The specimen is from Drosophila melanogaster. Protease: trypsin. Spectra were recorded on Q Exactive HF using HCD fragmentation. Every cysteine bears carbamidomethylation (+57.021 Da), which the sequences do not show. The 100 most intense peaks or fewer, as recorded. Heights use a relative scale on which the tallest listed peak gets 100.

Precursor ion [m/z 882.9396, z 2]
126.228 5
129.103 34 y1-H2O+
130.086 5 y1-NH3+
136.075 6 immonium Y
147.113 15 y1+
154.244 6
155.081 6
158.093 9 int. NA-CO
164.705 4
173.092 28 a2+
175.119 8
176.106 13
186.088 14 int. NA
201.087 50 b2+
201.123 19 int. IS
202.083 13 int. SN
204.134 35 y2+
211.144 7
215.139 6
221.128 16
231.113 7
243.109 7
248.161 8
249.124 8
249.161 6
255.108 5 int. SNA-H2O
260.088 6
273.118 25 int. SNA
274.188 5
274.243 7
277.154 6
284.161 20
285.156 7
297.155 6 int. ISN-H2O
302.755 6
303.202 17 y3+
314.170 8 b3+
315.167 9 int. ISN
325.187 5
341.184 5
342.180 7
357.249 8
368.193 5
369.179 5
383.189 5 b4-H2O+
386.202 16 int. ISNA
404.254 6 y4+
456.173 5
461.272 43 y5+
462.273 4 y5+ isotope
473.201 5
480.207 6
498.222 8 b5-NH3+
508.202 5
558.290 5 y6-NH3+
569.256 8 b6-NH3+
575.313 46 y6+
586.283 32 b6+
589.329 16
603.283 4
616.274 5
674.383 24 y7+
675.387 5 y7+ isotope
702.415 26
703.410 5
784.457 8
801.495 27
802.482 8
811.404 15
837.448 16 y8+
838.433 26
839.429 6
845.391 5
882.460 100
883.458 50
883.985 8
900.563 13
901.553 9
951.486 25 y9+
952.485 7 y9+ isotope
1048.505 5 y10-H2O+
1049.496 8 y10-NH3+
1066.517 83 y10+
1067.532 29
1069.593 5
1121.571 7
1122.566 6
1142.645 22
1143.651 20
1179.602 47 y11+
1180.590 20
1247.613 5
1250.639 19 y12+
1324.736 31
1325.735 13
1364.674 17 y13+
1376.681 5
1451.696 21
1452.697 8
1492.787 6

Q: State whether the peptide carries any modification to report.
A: No, there is none to report.

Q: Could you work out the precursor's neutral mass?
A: The value is 1763.865 Da, the product of (m/z − 1.00728) and 2.

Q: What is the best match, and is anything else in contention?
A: AEISNAIDNYVNGTVGK, high

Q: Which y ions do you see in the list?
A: y1, y2, y3, y4, y5, y6, y7, y8, y9, y10, y11, y12 and y13.